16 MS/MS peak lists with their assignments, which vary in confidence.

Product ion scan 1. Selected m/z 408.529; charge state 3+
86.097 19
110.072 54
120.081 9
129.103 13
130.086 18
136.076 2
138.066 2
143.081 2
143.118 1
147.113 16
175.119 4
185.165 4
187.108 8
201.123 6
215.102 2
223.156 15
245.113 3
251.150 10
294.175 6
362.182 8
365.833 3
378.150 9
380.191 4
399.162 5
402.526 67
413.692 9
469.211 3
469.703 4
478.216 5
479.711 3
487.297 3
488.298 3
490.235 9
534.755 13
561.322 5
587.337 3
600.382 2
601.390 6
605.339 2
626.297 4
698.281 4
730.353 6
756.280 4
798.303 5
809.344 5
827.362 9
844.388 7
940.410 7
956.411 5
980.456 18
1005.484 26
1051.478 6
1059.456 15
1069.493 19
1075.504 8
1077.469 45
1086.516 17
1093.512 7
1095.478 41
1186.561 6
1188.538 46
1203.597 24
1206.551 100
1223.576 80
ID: unidentified
Precursor neutral mass: 1222.565 Da

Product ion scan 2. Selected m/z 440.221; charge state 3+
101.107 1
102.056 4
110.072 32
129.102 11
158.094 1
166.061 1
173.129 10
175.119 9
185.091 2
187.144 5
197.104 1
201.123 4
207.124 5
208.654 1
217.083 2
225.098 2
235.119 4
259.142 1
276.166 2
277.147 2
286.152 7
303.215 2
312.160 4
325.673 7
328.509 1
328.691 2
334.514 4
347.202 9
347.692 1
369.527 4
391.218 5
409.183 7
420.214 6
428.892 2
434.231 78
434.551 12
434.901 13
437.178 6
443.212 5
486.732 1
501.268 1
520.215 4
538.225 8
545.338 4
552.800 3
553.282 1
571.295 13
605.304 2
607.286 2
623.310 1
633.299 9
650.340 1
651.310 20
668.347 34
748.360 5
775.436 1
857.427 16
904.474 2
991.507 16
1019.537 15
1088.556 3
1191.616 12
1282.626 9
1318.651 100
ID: ETSHT(-h2o)LPHSATR [likely, 75%]; or ETS(-h2o)HTLPHSATR [long shot, 5%]; or E(-h2o)TSHTLPHSATR [long shot, 5%]
Species: Arabidopsis thaliana
Precursor neutral mass: 1317.641 Da
Fragment assignments for the leading candidate: 102.056 is a1, 110.072 is imm. H, 158.094 is y1-17, 175.119 is y1, 197.104 is SH-28 internal, 207.124 is PH-28 internal, 225.098 is SH internal, 235.119 is PH internal, 259.142 is y2-17, 276.166 is y2, 277.147 is y5-18^2+, 286.152 is y5^2+, 325.673 is y6-18^2+, 334.514 is y9^3+, 347.202 is y3, 391.218 is y7^2+, 409.183 is TSHT(-h2o) internal, 434.231 is y4, 434.551 is p-17^3+, 437.178 is b4-18, 443.212 is b8^2+, 486.732 is b9^2+, 501.268 is y9^2+, 520.215 is b5-18, 538.225 is b5, 553.282 is y5-18, 571.295 is y5, 633.299 is b6-18, 650.340 is y6-18, 651.310 is b6, 668.347 is y6, 748.360 is b7, 1088.556 is y10, 1318.651 is p

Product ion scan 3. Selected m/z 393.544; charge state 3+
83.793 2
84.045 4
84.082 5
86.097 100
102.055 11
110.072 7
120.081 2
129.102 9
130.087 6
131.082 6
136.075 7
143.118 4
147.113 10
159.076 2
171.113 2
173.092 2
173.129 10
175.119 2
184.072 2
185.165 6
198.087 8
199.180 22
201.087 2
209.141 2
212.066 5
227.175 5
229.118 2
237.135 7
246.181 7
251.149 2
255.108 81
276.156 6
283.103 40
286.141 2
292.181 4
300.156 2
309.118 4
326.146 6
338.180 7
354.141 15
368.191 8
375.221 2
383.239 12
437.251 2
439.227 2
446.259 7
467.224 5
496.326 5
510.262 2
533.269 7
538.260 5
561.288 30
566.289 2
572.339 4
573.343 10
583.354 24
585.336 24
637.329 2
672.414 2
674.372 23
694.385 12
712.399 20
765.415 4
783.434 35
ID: LGD(-h2o)GAAESLHVK [likely, 75%]
Precursor neutral mass: 1177.610 Da
Fragment assignments: 84.045 is imm. E-18, 84.082 is imm. K-17, 86.097 is imm. L/I, 102.055 is imm. E, 110.072 is imm. H, 129.102 is y1-18, 130.087 is y1-17, 143.118 is a2, 147.113 is y1, 171.113 is b2, 212.066 is GD(-h2o)G internal, 246.181 is y2, 283.103 is GD(-h2o)GA internal, 292.181 is y5^2+, 338.180 is SLH internal, 383.239 is y3, 437.251 is SLHV internal, 439.227 is a6, 467.224 is b6, 496.326 is y4, 533.269 is y11^2+, 583.354 is y5, 694.385 is y6-18, 712.399 is y6, 783.434 is y7

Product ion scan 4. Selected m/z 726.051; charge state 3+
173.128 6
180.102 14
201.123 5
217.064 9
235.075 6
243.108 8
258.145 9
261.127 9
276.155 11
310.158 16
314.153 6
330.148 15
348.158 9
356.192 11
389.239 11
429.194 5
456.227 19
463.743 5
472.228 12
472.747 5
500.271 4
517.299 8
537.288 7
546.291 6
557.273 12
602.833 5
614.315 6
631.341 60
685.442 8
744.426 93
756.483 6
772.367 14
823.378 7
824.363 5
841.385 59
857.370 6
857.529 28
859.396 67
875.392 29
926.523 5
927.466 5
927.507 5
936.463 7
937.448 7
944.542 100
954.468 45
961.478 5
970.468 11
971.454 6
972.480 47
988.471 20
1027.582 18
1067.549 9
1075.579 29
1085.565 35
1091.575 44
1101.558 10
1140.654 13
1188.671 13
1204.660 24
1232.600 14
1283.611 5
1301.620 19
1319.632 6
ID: TK(bio)TTNSILM(ox)SLINQLEK [likely, 80%]
Precursor neutral mass: 2175.131 Da
Fragment assignments: 173.128 is SI-28 internal, 201.123 is SI internal, 217.064 is M(ox)S-18 internal, 235.075 is M(ox)S internal, 243.108 is NQ internal, 258.145 is y2-18, 261.127 is LM(ox) internal, 276.155 is y2, 330.148 is LM(ox)S-18 internal, 348.158 is LM(ox)S internal, 356.192 is INQ internal, 389.239 is y3, 456.227 is b2, 500.271 is y4-17, 517.299 is y4, 537.288 is y9-18^2+, 546.291 is y9^2+, 557.273 is b3, 602.833 is y10^2+, 614.315 is y5-17, 631.341 is y5, 744.426 is y6, 772.367 is b5, 841.385 is b6-18, 859.396 is b6, 926.523 is y8-18, 927.507 is y8-17, 944.542 is y8, 954.468 is b7-18, 972.480 is b7, 1027.582 is y9-64, 1067.549 is b8-18, 1085.565 is b8, 1091.575 is y9, 1140.654 is y10-64, 1204.660 is y10, 1232.600 is b9, 1301.620 is b10-18, 1319.632 is b10

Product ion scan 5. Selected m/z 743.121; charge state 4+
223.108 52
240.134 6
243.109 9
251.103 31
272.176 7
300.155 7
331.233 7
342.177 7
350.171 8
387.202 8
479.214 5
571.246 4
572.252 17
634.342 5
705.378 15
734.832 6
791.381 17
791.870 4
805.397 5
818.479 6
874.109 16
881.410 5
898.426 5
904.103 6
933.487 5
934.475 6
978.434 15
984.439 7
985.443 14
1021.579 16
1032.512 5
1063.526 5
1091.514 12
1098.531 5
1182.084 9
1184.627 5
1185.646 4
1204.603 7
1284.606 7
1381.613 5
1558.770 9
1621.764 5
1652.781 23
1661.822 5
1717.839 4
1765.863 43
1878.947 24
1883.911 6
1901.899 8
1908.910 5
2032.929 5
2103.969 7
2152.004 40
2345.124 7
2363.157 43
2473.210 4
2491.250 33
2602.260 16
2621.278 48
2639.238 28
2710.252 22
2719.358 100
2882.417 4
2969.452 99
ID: no peptide assigned
Precursor neutral mass: 2968.455 Da

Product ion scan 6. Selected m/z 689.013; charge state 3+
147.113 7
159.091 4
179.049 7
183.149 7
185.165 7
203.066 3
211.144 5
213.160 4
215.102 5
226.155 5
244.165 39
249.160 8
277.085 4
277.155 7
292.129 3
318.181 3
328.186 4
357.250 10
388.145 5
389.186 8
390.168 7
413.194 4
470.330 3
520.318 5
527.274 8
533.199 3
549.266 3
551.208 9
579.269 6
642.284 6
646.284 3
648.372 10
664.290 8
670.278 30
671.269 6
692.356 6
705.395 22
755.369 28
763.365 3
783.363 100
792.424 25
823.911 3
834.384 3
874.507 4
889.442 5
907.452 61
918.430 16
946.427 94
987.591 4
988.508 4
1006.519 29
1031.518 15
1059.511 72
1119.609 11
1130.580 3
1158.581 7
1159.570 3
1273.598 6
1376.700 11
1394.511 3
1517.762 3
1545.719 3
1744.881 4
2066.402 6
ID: C(pyrocam)RLPC(cam)IYLVDSGGAYLPK [likely, 70%]
Precursor neutral mass: 2064.017 Da
Fragment assignments: 147.113 is y1, 183.149 is LP-28 internal, 185.165 is LV-28 internal, 203.066 is DS internal, 211.144 is LP internal, 213.160 is LV internal, 215.102 is VD internal, 226.155 is y2-18, 244.165 is y2, 249.160 is IY-28 internal, 277.155 is IY internal, 292.129 is GAY internal, 328.186 is LVD internal, 357.250 is y3, 413.194 is b3, 520.318 is y4, 527.274 is RLPC(cam) internal, 642.284 is a5, 648.372 is y6, 670.278 is b5, 705.395 is y7, 755.369 is a6, 783.363 is b6, 792.424 is y8, 889.442 is y9-18, 907.452 is y9, 918.430 is a7, 946.427 is b7, 988.508 is y10-18, 1006.519 is y10, 1031.518 is a8, 1059.511 is b8, 1119.609 is y11, 1130.580 is a9, 1158.581 is b9, 1273.598 is b10, 1545.719 is b14

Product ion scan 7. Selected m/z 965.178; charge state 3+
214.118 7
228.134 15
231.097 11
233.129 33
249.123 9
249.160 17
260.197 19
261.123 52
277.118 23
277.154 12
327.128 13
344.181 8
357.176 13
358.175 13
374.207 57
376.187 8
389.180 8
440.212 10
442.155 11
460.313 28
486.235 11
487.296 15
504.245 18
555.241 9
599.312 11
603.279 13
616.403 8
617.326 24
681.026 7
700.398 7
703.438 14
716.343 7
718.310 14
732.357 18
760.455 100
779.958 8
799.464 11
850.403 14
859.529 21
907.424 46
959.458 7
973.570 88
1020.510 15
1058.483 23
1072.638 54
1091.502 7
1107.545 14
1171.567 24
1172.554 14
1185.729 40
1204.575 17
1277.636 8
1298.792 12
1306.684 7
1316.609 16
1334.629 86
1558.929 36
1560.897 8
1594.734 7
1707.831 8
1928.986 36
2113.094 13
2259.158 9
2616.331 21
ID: EFVQIDPNDLYPYLLVNVGSGVSIIK picked at isotope +1 [near certain, 99%]
PTMs: none
Precursor neutral mass: 2892.512 Da (M+1 peak)
Fragment assignments: 214.118 is VN internal, 228.134 is VQ internal, 233.129 is YP-28 internal, 249.123 is a2, 249.160 is LY-28 internal, 260.197 is y2, 261.123 is YP internal, 277.118 is b2, 277.154 is LY internal, 327.128 is DPN internal, 357.176 is QID internal, 358.175 is b3-18, 374.207 is LYP internal, 376.187 is b3, 440.212 is IDPN internal, 442.155 is DPND internal, 460.313 is y4, 486.235 is b4-18, 487.296 is y10^2+, 504.245 is b4, 599.312 is b5-18, 603.279 is PNDLY internal, 616.403 is y6, 617.326 is b5, 703.438 is y7, 732.357 is b6, 760.455 is y8, 779.958 is y15^2+, 859.529 is y9, 973.570 is y10, 1058.483 is b9, 1072.638 is y11, 1171.567 is b10, 1185.729 is y12, 1298.792 is y13, 1316.609 is b11-18, 1334.629 is b11, 1558.929 is y15, 1594.734 is b13, 1707.831 is b14, 2259.158 is b20-18, 2616.331 is b24-17

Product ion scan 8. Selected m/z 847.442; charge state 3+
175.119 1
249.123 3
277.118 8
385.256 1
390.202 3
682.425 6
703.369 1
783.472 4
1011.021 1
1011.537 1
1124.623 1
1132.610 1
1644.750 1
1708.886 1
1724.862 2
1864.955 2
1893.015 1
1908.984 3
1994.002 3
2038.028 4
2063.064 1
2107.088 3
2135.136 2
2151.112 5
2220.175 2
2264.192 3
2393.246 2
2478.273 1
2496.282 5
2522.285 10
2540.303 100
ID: none found
Precursor neutral mass: 2539.304 Da

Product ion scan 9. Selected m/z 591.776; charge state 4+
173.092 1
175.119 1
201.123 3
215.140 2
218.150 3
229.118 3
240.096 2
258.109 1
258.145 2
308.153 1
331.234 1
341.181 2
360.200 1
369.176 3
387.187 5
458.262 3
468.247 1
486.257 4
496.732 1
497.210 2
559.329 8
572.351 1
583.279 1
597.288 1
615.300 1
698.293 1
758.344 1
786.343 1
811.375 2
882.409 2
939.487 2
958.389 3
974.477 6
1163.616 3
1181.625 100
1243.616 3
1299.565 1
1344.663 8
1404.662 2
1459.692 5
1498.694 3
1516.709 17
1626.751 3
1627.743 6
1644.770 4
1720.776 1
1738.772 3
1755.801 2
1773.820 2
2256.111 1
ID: VETGVEQGDTVSM(cam)HYDPMIAK [toss-up, 50%]; or VETGVEQGD(cam)TVSMHYDPMIAK [long shot, 15%]
Precursor neutral mass: 2363.075 Da
Fragment assignments for the leading candidate: 201.123 is a2, 218.150 is y2, 229.118 is b2, 331.234 is y3, 369.176 is b4-18, 387.187 is b4, 458.262 is a5, 468.247 is b5-18, 486.257 is b5, 559.329 is y5, 597.288 is b6-18, 615.300 is b6, 811.375 is y14^2+, 974.477 is y8

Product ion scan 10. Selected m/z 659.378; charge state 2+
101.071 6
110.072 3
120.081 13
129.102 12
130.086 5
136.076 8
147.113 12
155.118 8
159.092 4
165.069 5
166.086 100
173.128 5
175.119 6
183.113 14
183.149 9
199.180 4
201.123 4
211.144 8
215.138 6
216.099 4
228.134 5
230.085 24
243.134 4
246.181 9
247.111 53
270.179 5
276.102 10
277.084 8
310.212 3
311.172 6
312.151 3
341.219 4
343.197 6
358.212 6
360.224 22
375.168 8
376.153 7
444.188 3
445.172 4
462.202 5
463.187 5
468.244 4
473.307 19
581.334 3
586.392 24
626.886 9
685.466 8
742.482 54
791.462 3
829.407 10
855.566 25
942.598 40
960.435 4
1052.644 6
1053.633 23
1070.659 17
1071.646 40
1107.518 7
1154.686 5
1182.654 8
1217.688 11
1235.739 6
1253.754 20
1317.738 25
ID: VM(ox)QSLGVLLNVK picked at isotope +1 [very likely, 90%]
PTMs: oxidation on M2
Precursor neutral mass: 1316.741 Da (M+1 peak)
Fragment assignments: 101.071 is imm. Q, 129.102 is y1-18, 130.086 is y1-17, 147.113 is y1, 173.128 is SL-28 internal, 183.113 is b2-64, 201.123 is SL internal, 216.099 is QS internal, 228.134 is LN internal, 246.181 is y2, 247.111 is b2, 270.179 is LGV internal, 276.102 is M(ox)Q internal, 311.172 is b3-64, 341.219 is LLN internal, 343.197 is y3-17, 360.224 is y3, 375.168 is b3, 444.188 is b4-18, 445.172 is b4-17, 462.202 is b4, 473.307 is y4, 586.392 is y5, 626.886 is p-64^2+, 685.466 is y6, 742.482 is y7, 855.566 is y8, 942.598 is y9, 1052.644 is y10-18, 1053.633 is y10-17, 1070.659 is y10, 1217.688 is y11

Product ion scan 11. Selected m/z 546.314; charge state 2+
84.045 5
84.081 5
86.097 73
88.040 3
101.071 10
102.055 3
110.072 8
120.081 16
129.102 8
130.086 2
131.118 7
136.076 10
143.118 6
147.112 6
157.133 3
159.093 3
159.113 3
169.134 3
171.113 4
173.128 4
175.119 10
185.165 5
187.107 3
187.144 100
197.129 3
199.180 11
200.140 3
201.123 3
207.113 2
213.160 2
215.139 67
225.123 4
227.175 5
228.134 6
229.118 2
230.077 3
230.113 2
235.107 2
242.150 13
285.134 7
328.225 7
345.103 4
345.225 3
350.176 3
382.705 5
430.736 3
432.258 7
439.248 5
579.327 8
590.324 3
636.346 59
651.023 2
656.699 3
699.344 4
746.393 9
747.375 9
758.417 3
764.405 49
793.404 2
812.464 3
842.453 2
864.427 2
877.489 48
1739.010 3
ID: TLLQGFSGIR [near certain, 99%]
PTMs: none
Species: Arabidopsis thaliana
Precursor neutral mass: 1090.613 Da
Specificity: one end was not made by the enzyme
Fragment assignments: 84.045 is imm. Q-17, 86.097 is imm. L/I, 101.071 is imm. Q, 120.081 is imm. F, 143.118 is GI-28 internal, 171.113 is GI internal, 175.119 is y1, 187.144 is a2, 197.129 is b2-18, 199.180 is LL-28 internal, 207.113 is FS-28 internal, 215.139 is b2, 227.175 is LL internal, 235.107 is FS internal, 242.150 is LQ internal, 328.225 is b3, 345.225 is y3, 382.705 is y7^2+, 430.736 is y8-17^2+, 432.258 is y4, 439.248 is y8^2+, 579.327 is y5, 636.346 is y6, 746.393 is y7-18, 747.375 is y7-17, 764.405 is y7, 877.489 is y8

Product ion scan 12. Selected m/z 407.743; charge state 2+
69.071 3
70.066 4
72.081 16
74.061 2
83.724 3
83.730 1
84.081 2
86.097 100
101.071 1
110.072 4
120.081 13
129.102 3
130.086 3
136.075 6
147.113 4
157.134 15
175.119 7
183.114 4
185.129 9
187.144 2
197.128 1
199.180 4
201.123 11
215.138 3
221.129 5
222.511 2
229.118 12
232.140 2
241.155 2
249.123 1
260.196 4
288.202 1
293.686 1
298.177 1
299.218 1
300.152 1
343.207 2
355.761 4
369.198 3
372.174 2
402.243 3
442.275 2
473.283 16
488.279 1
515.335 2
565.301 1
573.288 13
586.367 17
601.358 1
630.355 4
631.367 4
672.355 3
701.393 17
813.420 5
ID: IDANLLR [toss-up, 45%]; or IADLGLGR [long shot, 10%]
Precursor neutral mass: 813.471 Da
Fragment assignments for the leading candidate: 86.097 is imm. L/I, 175.119 is y1, 201.123 is a2, 229.118 is b2, 288.202 is y2, 293.686 is y5^2+, 300.152 is b3, 515.335 is y4, 586.367 is y5, 701.393 is y6

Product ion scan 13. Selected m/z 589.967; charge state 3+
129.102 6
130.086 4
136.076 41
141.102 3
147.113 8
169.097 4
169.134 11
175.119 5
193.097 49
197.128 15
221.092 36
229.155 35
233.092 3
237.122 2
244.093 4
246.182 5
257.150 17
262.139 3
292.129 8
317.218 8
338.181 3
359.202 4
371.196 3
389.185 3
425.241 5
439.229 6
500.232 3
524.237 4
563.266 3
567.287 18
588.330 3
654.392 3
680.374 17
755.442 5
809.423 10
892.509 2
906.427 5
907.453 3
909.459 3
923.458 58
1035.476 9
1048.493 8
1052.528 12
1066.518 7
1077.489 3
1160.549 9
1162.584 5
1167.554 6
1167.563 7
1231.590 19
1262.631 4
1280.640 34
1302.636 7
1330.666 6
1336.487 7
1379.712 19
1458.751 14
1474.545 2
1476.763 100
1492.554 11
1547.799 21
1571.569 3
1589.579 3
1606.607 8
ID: GYAPVLDC(cam)HTSHIAVK [near certain, 99%]
PTMs: carbamidomethylation on C8
Precursor neutral mass: 1766.879 Da
Specificity: one end was not made by the enzyme
Fragment assignments: 129.102 is y1-18, 130.086 is y1-17, 136.076 is imm. Y, 141.102 is AP-28 internal, 147.113 is y1, 169.097 is AP internal, 169.134 is PV-28 internal, 193.097 is a2, 197.128 is PV internal, 221.092 is b2, 229.155 is y2-17, 246.182 is y2, 292.129 is b3, 317.218 is y3, 338.181 is SHI internal, 389.185 is b4, 425.241 is PVLD internal, 439.229 is TSHI internal, 654.392 is y6, 755.442 is y7, 1052.528 is y9, 1167.554 is y10, 1262.631 is y11-18, 1280.640 is y11, 1379.712 is y12, 1458.751 is y13-18, 1476.763 is y13, 1547.799 is y14

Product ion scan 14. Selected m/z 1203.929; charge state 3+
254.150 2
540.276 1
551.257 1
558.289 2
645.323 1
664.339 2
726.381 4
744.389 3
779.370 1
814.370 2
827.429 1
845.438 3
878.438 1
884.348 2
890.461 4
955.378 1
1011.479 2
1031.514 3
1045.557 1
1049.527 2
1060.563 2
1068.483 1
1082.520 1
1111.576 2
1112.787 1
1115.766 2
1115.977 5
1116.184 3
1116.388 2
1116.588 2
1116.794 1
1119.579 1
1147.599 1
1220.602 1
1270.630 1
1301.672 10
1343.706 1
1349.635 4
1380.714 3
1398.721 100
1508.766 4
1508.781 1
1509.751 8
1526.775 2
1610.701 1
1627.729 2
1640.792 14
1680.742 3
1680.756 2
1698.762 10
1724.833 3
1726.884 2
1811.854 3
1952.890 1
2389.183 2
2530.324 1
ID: TLGTNASVTGFGNEYDALASIQPPGSGIGSSAAEALGK picked at isotope +1 [very likely, 90%]
PTMs: none
Precursor neutral mass: 3608.765 Da (M+1 peak)
Fragment assignments: 254.150 is b3-18, 540.276 is b6-18, 558.289 is b6, 645.323 is b7, 726.381 is b8-18, 744.389 is b8, 827.429 is b9-18, 845.438 is b9, 890.461 is y10, 1031.514 is b11-18, 1049.527 is b11, 1060.563 is y12, 1147.599 is y13, 1220.602 is b13, 1301.672 is y15, 1349.635 is b14, 1380.714 is y16-18, 1398.721 is y16, 1508.766 is y17-18, 1509.751 is y17-17, 1526.775 is y17, 1610.701 is b16-17, 1627.729 is b16, 1680.756 is b17-18, 1698.762 is b17, 1726.884 is y19, 1811.854 is b18, 1952.890 is b20-17, 2389.183 is y25

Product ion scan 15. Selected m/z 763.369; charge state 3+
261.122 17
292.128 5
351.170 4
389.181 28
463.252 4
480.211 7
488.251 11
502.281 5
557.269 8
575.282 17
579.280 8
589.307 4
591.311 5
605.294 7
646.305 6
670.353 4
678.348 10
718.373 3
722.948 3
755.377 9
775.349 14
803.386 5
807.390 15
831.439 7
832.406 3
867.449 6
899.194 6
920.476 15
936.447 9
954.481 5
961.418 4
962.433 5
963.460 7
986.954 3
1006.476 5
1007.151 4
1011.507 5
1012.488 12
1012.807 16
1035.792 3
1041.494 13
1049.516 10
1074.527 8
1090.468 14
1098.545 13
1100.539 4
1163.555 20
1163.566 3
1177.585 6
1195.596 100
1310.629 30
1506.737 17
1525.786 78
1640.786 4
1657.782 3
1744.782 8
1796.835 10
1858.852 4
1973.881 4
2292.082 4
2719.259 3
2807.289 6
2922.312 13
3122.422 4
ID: MLQC(cam)LEWEPSGSLYQSTGAK picked at isotope +3 [near certain, 99%]
PTMs: carbamidomethylation on C4
Precursor neutral mass: 2287.085 Da (M+3 peak)
Fragment assignments: 463.252 is y5, 480.211 is YQST internal, 591.311 is y6, 605.294 is PSGSLY internal, 646.305 is b5, 775.349 is b6, 867.449 is y8, 954.481 is y9, 961.418 is b7, 1011.507 is y10, 1090.468 is b8, 1098.545 is y11, 1177.585 is y12-18, 1195.596 is y12

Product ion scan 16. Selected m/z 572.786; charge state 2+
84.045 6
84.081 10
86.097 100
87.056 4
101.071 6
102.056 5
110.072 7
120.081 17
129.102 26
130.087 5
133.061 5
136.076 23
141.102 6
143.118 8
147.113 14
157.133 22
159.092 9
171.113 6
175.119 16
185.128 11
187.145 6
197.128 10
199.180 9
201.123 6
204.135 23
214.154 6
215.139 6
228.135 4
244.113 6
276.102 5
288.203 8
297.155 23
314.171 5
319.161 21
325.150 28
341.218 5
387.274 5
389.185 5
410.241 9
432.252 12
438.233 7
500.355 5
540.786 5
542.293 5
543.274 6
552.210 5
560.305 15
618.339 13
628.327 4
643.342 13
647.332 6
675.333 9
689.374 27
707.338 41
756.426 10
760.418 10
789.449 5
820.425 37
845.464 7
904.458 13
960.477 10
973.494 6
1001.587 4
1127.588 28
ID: D(-h2o)GGLLM(ox)QLDGK [very likely, 85%]
PTMs: dehydration on D1 and oxidation on M6
Precursor neutral mass: 1143.557 Da
Fragment assignments: 84.045 is imm. Q-17, 84.081 is imm. K-17, 86.097 is imm. L/I, 101.071 is imm. Q, 129.102 is y1-18, 130.087 is y1-17, 143.118 is GL-28 internal, 147.113 is y1, 171.113 is GL internal, 204.135 is y2, 228.135 is GGL internal, 276.102 is M(ox)Q internal, 297.155 is a4, 319.161 is y3, 325.150 is b4, 341.218 is GGLL internal, 389.185 is LM(ox)Q internal, 410.241 is a5, 438.233 is b5, 540.786 is p-64^2+, 542.293 is y5-18, 543.274 is y5-17, 560.305 is y5, 643.342 is y6-64, 707.338 is y6, 756.426 is y7-64, 820.425 is y7, 973.494 is y9-17

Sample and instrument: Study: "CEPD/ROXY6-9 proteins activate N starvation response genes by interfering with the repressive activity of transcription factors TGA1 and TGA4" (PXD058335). Sample organism: Arabidopsis thaliana. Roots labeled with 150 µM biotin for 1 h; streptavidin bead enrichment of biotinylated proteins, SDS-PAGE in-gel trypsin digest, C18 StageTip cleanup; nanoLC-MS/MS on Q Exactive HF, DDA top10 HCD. Proteolysis was carried out with trypsin. The experiment used Q Exactive HF as its mass spectrometer. The peak lists were processed by MaxQuant, which moves fragments of known charge to their 1+ m/z.